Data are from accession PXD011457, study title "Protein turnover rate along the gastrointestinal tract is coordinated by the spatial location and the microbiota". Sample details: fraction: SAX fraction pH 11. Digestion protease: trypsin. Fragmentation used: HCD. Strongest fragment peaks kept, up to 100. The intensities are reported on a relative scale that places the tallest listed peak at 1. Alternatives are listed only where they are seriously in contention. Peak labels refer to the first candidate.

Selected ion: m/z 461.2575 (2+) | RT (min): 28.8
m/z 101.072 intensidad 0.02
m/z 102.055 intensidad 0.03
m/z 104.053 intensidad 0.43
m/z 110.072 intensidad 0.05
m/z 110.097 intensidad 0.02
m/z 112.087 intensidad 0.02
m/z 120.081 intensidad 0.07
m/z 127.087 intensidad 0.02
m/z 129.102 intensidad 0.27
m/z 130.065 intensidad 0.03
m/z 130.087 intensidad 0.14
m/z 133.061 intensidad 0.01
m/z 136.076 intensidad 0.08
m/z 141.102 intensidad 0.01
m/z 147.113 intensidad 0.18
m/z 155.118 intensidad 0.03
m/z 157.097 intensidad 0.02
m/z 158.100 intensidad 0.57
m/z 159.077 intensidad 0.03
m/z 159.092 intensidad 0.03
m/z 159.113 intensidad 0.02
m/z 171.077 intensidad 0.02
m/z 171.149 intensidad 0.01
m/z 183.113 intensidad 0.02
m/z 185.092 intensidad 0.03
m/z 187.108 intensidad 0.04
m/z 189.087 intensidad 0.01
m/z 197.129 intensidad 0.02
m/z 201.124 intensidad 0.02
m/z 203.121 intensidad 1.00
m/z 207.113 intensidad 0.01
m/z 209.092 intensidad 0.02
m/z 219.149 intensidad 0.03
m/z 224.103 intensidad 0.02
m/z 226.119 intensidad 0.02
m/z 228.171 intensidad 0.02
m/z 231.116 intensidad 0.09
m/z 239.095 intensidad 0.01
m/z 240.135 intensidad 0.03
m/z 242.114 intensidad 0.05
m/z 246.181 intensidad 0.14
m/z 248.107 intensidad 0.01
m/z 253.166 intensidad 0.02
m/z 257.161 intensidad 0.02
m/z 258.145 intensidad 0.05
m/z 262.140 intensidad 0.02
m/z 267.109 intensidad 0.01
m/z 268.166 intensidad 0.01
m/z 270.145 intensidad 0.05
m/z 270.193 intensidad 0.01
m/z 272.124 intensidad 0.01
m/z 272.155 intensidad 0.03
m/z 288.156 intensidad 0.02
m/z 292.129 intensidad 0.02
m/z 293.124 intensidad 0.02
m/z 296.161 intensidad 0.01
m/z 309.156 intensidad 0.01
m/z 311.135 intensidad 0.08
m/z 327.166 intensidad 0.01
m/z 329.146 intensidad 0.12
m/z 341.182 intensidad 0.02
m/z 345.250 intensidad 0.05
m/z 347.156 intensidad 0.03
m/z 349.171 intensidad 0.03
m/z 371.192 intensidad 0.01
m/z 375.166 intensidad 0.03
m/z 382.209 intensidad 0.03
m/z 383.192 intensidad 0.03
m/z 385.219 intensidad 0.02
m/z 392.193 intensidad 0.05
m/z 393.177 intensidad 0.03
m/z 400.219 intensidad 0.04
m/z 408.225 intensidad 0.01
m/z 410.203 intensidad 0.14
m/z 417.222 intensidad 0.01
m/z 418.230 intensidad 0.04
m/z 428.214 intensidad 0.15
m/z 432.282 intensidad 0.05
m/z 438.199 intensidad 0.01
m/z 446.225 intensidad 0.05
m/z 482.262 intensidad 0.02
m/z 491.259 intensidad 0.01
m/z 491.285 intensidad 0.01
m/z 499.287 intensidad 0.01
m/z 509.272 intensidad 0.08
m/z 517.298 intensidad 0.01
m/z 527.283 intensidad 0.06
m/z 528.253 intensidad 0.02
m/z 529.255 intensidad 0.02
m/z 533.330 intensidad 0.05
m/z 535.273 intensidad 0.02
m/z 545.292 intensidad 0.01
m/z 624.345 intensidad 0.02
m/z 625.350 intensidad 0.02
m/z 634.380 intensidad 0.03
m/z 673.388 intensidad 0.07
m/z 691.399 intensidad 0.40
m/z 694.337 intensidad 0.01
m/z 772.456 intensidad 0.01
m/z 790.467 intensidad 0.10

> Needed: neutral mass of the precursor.
M = (m/z − 1.00728) × 2 = 920.500 Da.

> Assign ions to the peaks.
y1 147.113
y2 246.181
y3 345.250
y4 432.282
y5 533.330
y6 634.380
y7 691.399
y8 790.467
b2 231.116
y1-H2O 129.102
y1-NH3 130.087
y2-H2O 228.171
y7-H2O 673.388
y8-H2O 772.456
a2 203.121
internal VG 157.097
internal GT 159.077
internal SV-CO 159.113
internal TS-H2O 171.077
internal SV 187.108
internal TS 189.087
internal VGT-H2O 240.135
internal VGT 258.145
internal TSV-H2O 270.145
internal TSV 288.156
internal GTTS 347.156
M immonium 104.053

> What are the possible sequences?
  MVGTTSVVK (confidence 0.99)

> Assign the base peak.
The ion observed at m/z 203.121 is a2. It represents the first 2 residues (MV), charge 1+, minus CO.

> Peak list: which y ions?
y1, y2, y3, y4, y5, y6, y7 and y8.

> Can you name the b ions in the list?
b2.

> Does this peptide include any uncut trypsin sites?
No missed sites.